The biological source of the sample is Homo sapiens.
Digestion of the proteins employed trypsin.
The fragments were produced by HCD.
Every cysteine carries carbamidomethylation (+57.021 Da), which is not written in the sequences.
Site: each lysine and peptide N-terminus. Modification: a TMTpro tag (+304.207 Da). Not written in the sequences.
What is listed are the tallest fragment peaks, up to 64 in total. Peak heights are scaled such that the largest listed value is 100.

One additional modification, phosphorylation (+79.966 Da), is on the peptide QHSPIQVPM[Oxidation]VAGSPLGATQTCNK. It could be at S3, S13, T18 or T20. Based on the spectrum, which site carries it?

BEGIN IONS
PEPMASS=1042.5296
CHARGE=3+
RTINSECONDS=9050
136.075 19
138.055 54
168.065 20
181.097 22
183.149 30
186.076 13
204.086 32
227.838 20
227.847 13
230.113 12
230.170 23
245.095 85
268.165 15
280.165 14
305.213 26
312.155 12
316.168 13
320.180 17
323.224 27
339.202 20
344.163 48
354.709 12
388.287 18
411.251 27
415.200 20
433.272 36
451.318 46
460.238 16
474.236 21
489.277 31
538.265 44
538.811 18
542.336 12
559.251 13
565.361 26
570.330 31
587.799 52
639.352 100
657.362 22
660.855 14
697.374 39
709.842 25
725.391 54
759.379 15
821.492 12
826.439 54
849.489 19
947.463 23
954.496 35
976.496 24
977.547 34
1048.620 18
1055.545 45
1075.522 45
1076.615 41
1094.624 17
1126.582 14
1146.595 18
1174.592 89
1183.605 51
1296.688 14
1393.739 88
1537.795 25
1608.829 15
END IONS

Placement on S3 fits b7^2 at 587.799, b6 at 1075.522 and b7 at 1174.592; placement on S13 does not. The observation of b7^2 at 587.799, b7 at 1174.592 and y10 at 1393.739 is consistent with S3 and inconsistent with T18. A fit to y4 at 826.439, b7 at 1174.592 and y10 at 1393.739 is obtained with S3 and not with T20. QHS[Phospho]PIQVPM[Oxidation]VAGSPLGATQTCNK, with S3 as the site.

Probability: 99%
Ion assignments:
| m/z | ion |
|---|---|
| 639.35 | b3-H3PO4 |
| 1174.59 | b7 |
| 1393.74 | y10 |
| 245.10 | internal-PM[Oxidation] |
| 826.44 | y4 |
| 725.39 | y3 |
| 587.80 | b7^2 |
| 1183.61 | y8 |
| 344.16 | internal-VPM[Oxidation] |
| 451.32 | y1 |
| 1075.52 | b6 |
| 1055.55 | y6 |
| 538.27 | b6^2 |
| 1076.62 | b7-H3PO4 |
| 697.37 | y10^2 |
| 433.27 | b1 |
| 954.50 | y5 |
| 977.55 | b6-H3PO4 |
| 489.28 | b6-H3PO4^2 |
| 570.33 | b2 |
| 565.36 | y2 |
| 305.21 | tag ion |
| 1537.80 | y12 |
| 709.84 | b9^2 |
| 976.50 | y16^2 |
| 947.46 | b5 |
| 474.24 | b5^2 |
| 415.20 | internal-PM[Oxidation]VA |
| 339.20 | internal-PIQ |
| 849.49 | b5-H3PO4 |
| 1146.60 | y19^2 |
| 538.81 | b7-H3PO4^2 |
| 320.18 | b3-H3PO4^2 |
| 1608.83 | y13 |
| 268.17 | internal-PLG |
| 759.38 | b10^2 |
| 1126.58 | y7 |
| 1296.69 | y9 |
| 660.86 | b9-H3PO4^2 |
| 559.25 | internal-PM[Oxidation]VAGS |
| 542.34 | a2 |
| 230.11 | internal-TQ |